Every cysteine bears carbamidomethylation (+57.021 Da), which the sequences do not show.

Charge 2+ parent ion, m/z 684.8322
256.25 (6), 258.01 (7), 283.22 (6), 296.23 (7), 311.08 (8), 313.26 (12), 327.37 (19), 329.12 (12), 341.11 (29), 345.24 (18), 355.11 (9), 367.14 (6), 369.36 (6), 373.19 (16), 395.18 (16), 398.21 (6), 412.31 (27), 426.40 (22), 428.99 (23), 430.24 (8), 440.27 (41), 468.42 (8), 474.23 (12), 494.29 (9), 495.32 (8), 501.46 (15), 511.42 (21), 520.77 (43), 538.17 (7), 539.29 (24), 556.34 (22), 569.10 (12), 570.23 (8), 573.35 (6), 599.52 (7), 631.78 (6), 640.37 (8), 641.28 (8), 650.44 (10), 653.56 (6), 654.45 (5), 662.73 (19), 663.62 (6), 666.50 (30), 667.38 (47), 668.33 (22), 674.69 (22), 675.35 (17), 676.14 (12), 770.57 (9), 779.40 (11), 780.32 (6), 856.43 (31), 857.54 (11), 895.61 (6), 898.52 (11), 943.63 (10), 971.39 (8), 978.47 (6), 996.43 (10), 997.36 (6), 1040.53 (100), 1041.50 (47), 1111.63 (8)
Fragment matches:
| m/z | ion |
|---|---|
| 258.01 | b_3 |
| 311.08 | b_4-H2O |
| 329.12 | b_4 |
| 373.19 | y_3 |
| 398.21 | a_5 |
| 428.99 | y_8^2 |
| 474.23 | y_4 |
| 520.77 | y_10^2 |
| 556.34 | y_11^2 or y_5-NH3 |
| 573.35 | y_5 |
| 856.43 | y_8 |
| 857.54 | y_8+i |
| 978.47 | b_11-H2O |
| 996.43 | b_11 |
| 997.36 | b_11+i |
| 1040.53 | y_10 |
| 1041.50 | y_10+i |
| 1111.63 | y_11 |
Putative peptide: EGAAPSPADVTPEK (high)
Modifications: none
Calculated mass: 1367.6569 Da
Precursor mass error: -5.1 ppm
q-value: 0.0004
Residues the ladder does not order: E1-A3, P5-S6, P7-D9, P12-K14

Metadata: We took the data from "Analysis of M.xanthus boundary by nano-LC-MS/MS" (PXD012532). Taxon: Myxococcus xanthus DK 1622. The enzyme used for digestion was trypsin. Instrument: LTQ Orbitrap Velos (fragmentation by CID). Fragment m/z values are accurate only to about 0.5.